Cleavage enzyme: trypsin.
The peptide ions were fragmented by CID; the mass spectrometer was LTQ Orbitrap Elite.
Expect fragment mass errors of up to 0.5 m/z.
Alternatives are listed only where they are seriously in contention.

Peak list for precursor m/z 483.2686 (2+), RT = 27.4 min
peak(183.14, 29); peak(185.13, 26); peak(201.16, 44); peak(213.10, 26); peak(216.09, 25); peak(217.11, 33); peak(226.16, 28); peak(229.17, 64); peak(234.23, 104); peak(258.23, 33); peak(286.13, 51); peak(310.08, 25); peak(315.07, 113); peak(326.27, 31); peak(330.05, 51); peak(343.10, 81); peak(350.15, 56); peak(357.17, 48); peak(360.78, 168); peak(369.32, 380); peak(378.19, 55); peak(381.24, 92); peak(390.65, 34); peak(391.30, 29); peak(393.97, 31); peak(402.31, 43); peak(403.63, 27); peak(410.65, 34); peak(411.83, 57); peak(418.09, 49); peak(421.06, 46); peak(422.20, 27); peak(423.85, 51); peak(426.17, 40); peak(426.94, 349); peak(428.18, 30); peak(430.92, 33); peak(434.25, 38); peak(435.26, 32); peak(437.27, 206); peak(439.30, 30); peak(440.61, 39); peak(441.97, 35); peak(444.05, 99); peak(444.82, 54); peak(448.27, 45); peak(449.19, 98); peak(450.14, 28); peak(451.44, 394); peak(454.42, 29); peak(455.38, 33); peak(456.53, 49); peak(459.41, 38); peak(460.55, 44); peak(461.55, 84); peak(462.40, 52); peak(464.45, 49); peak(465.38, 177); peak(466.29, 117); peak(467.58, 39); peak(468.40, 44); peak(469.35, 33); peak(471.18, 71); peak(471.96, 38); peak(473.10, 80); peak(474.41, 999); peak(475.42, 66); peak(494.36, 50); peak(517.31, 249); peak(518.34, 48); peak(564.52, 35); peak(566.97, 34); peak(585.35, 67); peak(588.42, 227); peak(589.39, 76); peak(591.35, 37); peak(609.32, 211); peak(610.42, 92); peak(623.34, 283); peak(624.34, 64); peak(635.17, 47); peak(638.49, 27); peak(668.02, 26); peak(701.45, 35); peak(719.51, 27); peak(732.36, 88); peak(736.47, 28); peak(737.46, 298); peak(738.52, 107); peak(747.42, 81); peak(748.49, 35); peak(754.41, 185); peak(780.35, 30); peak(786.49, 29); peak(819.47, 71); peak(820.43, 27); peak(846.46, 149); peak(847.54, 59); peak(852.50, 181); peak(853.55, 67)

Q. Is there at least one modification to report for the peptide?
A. No modifications to list.

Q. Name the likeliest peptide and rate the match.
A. IDKEVFSK [highly likely]

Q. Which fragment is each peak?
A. y2 at 234.23, y3 at 381.24, y5 at 609.32, y6 at 737.46, y6++ at 369.32, y7 at 852.50, y7++ at 426.94, b2 at 229.17, b3 at 357.17, b5 at 585.35, b6 at 732.36, b7 at 819.47, y2-NH3 at 217.11, y5-H2O at 591.35, a2 at 201.16, prec-H2O++ at 474.41, y5 M+1 at 610.42, y6 M+1 at 738.52, b7 M+1 at 820.43, y7 M+1 at 853.55